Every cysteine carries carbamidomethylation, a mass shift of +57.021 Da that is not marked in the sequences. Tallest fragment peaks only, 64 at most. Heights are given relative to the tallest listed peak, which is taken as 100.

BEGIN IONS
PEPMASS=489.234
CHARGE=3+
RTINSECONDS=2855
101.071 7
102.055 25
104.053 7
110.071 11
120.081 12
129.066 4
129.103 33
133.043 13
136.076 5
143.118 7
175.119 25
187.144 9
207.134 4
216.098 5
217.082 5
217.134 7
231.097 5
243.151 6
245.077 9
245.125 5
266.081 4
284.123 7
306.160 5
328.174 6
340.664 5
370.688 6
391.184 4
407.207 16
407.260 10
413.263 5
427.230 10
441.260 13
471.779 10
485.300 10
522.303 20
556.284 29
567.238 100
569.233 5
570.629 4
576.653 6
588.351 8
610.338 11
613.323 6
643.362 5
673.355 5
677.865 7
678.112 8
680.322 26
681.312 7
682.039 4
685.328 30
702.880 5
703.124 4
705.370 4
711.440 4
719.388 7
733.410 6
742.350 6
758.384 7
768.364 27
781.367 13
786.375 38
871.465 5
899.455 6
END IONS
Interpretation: RNGIDETICTMR (prob. 99%)
Mods: only the fixed ones
Formula: C57H100N20O21S2
Matched intensity: 59%
Bond coverage: 9 of 11
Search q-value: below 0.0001
Precursor neutral mass: 1464.680 Da
Order not shown by the fragments: R1-G3
Assigned peaks:
m/z 102.055: E immonium
m/z 104.053: M immonium
m/z 133.043: C(cam) immonium
m/z 175.119: y1
m/z 217.082: int DE-CO
m/z 231.097: int ET
m/z 245.077: int DE
m/z 284.123: y4^2
m/z 306.160: y2
m/z 328.174: b3
m/z 340.664: y5^2
m/z 391.184: y6^2
m/z 407.207: y3
m/z 413.263: a4
m/z 441.260: b4
m/z 556.284: b5
m/z 567.238: y4
m/z 680.322: y5
m/z 685.328: b6
m/z 758.384: a7
m/z 768.364: b7-H2O
m/z 781.367: y6
m/z 786.375: b7
m/z 871.465: a8
m/z 899.455: b8

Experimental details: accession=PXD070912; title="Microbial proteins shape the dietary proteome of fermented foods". Experimental condition: material: tempeh; extract: SDS lysate, S-Trap tryptic peptides. Proteins were proteolysed with trypsin. MS instrument: Orbitrap Exploris 480 | fragmentation: HCD.